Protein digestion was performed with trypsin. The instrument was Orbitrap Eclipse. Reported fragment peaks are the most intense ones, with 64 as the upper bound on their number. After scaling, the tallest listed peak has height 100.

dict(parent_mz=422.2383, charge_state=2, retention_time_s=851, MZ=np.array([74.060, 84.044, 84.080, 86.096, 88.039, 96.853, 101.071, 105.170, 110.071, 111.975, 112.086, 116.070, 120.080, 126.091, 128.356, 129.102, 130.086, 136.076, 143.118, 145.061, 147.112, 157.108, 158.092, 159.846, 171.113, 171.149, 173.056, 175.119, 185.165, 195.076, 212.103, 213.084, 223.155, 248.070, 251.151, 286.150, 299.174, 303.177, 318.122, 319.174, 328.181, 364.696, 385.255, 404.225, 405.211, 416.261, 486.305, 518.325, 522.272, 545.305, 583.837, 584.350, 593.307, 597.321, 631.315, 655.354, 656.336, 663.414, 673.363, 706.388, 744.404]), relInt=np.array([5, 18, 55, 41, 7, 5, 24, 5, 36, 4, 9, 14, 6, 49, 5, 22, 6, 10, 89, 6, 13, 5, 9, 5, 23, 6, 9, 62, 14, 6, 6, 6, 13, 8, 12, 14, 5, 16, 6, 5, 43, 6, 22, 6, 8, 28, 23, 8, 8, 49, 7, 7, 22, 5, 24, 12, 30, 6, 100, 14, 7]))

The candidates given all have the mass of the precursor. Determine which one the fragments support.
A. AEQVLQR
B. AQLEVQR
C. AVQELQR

The peptide is AVQELQR (C).

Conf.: secure
Annotation:
84.044 → immonium E-H2O
86.096 → immonium L/I
101.071 → immonium Q
112.086 → immonium R-NH3
143.118 → a2
157.108 → y1-H2O
158.092 → y1-NH3
171.113 → b2
175.119 → y1
286.150 → y2-NH3
299.174 → b3
303.177 → y2
328.181 → y5-H2O(2+)
416.261 → y3
545.305 → y4
655.354 → y5-H2O
656.336 → y5-NH3
673.363 → y5